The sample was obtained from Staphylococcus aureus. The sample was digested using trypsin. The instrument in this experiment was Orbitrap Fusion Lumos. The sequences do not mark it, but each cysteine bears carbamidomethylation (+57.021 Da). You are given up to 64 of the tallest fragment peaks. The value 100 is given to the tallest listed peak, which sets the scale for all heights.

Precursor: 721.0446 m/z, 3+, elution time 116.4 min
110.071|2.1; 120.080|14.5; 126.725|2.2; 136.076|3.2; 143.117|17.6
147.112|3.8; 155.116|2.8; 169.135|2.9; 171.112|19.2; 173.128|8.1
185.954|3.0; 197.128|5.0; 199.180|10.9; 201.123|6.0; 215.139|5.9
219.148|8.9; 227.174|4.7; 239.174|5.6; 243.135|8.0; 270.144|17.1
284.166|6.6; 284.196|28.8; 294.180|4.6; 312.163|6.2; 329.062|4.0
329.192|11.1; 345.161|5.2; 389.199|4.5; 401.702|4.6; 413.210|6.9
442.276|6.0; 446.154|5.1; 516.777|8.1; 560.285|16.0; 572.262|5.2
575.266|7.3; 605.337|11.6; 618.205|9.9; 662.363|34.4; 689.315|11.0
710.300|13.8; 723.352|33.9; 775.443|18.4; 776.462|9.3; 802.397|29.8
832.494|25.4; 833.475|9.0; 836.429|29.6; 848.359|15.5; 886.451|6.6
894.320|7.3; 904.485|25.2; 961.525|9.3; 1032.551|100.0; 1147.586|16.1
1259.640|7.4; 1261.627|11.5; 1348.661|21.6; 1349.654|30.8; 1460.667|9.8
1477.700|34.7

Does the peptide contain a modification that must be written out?
No, nothing to report.

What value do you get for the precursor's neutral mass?
2160.112 Da, where the mass equals 3 times (m/z − 1.00728).

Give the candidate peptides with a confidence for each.
GLLLSSIESNDPVLYFEHK
Probability: 0.99

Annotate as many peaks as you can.
imm. H at 110.071 | imm. F at 120.080 | imm. Y at 136.076 | a_2 at 143.117 | y_1 at 147.112 | internal PV-28 at 169.135 | b_2 at 171.112 | internal LS-28 at 173.128 | internal PV at 197.128 | internal LL-28 at 199.180 | internal LS at 201.123 | internal IE-28 at 215.139 | internal LL at 227.174 | internal IE at 243.135 | b_3 at 284.196 | y_3 at 413.210 | internal ESND at 446.154 | y_8^2+ at 516.777 | y_4 at 560.285 | y_5 at 723.352 | y_6 at 836.429 | y_8 at 1032.551 | y_9 at 1147.586 | y_10 at 1261.627 | y_11 at 1348.661 | y_11 13C at 1349.654 | y_12-17 at 1460.667 | y_12 at 1477.700
Further peaks fit a co-eluting peptide: SHHNVGGLPEDM(ox)EFELIEPINTLFK/4 at m/z 721.36, with y_2 at 294.180 | b_5 at 575.266 | b_7 at 689.315 | b_8 at 802.397 | y_7 at 832.494